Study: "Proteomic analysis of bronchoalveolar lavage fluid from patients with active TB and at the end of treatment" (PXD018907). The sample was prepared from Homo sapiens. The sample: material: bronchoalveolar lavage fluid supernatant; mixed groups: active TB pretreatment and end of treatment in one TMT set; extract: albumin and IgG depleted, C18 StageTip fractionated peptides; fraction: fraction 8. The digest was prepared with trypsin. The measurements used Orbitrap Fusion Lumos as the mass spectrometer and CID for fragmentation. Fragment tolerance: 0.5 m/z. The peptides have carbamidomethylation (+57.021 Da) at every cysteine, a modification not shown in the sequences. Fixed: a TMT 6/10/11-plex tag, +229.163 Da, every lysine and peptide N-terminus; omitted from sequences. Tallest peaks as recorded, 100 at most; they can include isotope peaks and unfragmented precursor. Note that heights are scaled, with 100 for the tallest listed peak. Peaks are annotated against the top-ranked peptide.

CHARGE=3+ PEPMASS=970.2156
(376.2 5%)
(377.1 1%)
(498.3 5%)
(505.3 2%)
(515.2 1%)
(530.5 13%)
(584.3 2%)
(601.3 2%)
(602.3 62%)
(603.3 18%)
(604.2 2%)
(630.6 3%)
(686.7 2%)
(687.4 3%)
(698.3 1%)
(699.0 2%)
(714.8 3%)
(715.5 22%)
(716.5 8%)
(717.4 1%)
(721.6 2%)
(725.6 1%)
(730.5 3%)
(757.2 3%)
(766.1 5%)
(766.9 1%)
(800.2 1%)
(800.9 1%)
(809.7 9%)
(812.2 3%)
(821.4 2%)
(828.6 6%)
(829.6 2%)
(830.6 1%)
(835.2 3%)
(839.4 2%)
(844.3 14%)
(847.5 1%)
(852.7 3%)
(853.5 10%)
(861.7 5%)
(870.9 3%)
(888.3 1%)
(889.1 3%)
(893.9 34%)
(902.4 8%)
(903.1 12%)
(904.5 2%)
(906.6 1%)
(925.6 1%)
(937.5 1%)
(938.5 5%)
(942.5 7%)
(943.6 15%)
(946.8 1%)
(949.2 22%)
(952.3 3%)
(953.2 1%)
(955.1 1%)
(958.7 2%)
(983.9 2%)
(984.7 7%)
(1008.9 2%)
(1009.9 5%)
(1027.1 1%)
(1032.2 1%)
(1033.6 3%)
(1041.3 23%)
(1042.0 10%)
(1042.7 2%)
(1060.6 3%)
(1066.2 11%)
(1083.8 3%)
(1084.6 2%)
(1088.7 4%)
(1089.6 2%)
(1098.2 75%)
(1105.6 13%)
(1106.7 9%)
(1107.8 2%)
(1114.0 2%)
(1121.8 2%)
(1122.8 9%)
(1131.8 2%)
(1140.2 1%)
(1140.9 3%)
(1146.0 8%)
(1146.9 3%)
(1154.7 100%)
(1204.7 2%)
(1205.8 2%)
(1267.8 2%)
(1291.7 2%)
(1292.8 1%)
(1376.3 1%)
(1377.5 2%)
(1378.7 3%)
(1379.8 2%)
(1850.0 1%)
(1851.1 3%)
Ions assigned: y(1)+ (376.2), y(3)+ (602.3), y(4)+ (715.5), y(5)+ (828.6), y(6)+ (942.5), y(7)+ (1105.6), y(10)+ (1378.7), b(5)++ (530.5), b(7)++ (630.6), b(9)++ (730.5), b(10)++ (766.1), b(11)++ (809.7), b(13)++ (902.4), b(14)++ (983.9), b(15)++ (1041.3), y(3)-H2O+ (584.3), b(5)-NH3+ (1042.7), b(12)-H2O++ or b(12)-NH3++ (844.3), b(13)-H2O++ or b(13)-NH3++ (893.9), y(1)+ 13C (377.1), y(3)+ 13C (603.3), y(4)+ 13C (716.5), y(7)+ 13C (1106.7), y(10)+ 13C (1379.8)
Peptide call: LM(ox)KPDAELSASSVYNLLPEK - 95%
Modifications: oxidation on M2; Calculated mass: 2907.6236 Da; Cleavages seen: 11 of 19; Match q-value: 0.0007; Protein's organism: Homo sapiens; Neutral mass: 2907.625 Da; Residues whose order the peaks leave open: L1-D5, A6-E7, L8-S9, S12-V13, P18-E19